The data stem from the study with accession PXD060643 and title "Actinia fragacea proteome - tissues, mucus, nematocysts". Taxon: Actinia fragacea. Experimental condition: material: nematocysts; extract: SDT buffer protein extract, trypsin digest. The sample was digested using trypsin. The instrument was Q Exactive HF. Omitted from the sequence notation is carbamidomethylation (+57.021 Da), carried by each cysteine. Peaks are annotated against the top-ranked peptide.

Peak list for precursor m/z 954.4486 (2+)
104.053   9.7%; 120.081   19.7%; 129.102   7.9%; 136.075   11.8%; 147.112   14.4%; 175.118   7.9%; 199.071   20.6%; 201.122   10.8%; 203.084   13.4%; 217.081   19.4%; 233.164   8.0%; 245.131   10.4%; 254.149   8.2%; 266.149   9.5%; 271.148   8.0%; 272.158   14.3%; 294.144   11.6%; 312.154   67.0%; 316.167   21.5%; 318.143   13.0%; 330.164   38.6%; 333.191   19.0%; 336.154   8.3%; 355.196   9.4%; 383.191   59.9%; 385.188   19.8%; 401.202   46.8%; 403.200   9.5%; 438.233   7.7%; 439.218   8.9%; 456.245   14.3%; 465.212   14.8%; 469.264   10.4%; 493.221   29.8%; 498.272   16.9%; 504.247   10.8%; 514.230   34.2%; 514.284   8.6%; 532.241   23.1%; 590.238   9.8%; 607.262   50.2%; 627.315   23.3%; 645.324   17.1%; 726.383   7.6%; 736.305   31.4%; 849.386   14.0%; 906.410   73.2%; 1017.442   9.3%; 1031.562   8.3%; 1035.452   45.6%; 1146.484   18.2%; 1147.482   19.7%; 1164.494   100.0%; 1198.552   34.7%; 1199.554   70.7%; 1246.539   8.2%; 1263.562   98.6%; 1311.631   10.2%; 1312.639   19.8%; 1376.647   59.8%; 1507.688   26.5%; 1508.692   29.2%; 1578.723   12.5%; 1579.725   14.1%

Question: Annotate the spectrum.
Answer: y1 +K 147.112 | y2 +W 333.191 | y3 +C 493.221 | y4 +N 607.262 | y5 +E 736.305 | y6 +L 849.386 | y7 +G 906.410 | y8 +E 1035.452 | y9 +E 1164.494 | y10 +V 1263.562 | y11 +L 1376.647 | y12 +M 1507.688 | y13 +A 1578.723 | b2 +ES 217.081 | b3 +L 330.164 | b4 +A 401.202 | b5 +M 532.241 | b6 +L 645.324 | y1-H2O 129.102 | y2-NH3 316.167 | y4-NH3 590.238 | y8-H2O 1017.442 | y9-H2O 1146.484 | y10-NH3 1246.539 | b2-H2O 199.071 | b3-H2O 312.154 | b4-H2O 383.191 | b5-H2O 514.230 | b6-H2O 627.315 | b7-H2O 726.383 | a5 504.247 | internal-SL 201.122 | internal-AM 203.084 | internal-ML 245.131 | internal-SLA-H2O 254.149 | internal-SLA 272.158 | internal-SLAM 403.200 | immonium M 104.053 | y9-H2O 13C 1147.482 | y12 13C 1508.692 | y13 13C 1579.725

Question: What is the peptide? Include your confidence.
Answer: ESLAMLVEEGLENCWK
Certainty: 99%
Close rivals: none

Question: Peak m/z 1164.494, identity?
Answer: Ion y9 is the peak at m/z 1164.494: the last 9 residues (EEGLENCWK), charge 1+.

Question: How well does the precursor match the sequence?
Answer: Calculated m/z 954.4475 implies an error of +1.1 ppm.